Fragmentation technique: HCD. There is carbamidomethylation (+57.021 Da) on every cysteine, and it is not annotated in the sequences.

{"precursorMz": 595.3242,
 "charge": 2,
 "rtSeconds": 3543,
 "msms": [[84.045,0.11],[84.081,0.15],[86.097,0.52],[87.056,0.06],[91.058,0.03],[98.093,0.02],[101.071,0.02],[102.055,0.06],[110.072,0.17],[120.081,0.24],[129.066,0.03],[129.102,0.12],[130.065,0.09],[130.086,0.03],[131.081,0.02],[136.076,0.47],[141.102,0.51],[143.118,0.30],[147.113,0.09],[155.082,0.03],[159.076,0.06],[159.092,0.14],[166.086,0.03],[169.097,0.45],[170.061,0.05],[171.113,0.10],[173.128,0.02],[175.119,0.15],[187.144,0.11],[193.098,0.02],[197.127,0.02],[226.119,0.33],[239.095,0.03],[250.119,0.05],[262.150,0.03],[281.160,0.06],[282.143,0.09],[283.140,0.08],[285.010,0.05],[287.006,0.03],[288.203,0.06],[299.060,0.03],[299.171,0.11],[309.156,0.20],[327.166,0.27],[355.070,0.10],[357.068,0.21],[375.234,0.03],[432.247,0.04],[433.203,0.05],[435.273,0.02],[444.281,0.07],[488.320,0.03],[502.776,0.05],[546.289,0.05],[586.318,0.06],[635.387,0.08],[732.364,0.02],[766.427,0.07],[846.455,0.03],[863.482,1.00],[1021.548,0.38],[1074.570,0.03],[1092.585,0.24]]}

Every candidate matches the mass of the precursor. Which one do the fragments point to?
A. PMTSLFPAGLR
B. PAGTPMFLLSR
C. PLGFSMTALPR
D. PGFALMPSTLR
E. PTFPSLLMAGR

The answer is B.

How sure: secure
Fragment ions:
ion	m/z
Imm-L/I	86.097
int. AG-28	101.071
Imm-F	120.081
int. AG	129.066
int. GT-28	131.081
a2	141.102
int. GT	159.076
b2	169.097
y1	175.119
b3	226.119
y2	262.150
a4	299.171
b4-18	309.156
b4	327.166
y3	375.234
y7^2+	432.247
y4	488.320
p-18^2+	586.318
y5	635.387
y6	766.427
y7-17	846.455
y7	863.482
y9	1021.548
y10-18	1074.570
y10	1092.585